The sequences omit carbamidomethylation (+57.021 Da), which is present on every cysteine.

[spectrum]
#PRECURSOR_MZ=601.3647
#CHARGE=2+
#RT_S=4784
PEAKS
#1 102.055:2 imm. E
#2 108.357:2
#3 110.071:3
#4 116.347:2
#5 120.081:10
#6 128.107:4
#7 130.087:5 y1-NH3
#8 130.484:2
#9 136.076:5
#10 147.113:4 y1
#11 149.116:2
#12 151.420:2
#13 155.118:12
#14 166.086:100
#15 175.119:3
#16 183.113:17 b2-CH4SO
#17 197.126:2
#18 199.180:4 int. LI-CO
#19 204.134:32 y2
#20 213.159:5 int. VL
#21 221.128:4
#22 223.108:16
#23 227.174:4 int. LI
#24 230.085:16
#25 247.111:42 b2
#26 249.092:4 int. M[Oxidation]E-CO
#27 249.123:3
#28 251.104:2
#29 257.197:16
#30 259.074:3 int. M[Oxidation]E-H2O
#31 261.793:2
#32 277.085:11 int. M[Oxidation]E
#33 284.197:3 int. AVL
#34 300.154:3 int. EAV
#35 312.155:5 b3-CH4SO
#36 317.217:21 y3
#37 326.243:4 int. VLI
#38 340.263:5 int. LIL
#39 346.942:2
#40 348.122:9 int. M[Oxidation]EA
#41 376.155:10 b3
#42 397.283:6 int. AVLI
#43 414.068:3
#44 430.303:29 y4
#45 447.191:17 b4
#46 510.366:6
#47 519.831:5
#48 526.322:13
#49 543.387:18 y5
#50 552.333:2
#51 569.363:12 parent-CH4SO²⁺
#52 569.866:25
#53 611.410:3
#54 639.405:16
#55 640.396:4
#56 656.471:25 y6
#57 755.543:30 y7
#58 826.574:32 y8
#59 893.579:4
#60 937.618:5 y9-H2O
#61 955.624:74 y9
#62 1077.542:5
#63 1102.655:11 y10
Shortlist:
1) VM[Oxidation]EAVLILLGK (confidence 0.99)
PTMs: oxidation on M2
Elemental formula: C55H100N12O15S
Precursor error: -0.3 ppm
Explained intensity: 60%
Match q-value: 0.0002
Measured neutral mass: 1200.715 Da
Stretches of unproven order: none

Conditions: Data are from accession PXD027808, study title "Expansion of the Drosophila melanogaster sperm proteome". Biological source: Drosophila melanogaster. Sample conditions: strain: w1118; material: sperm from seminal vesicles; time: 7 days old; medium: cornmeal medium. Protease used: trypsin. The peptides were measured on Q Exactive.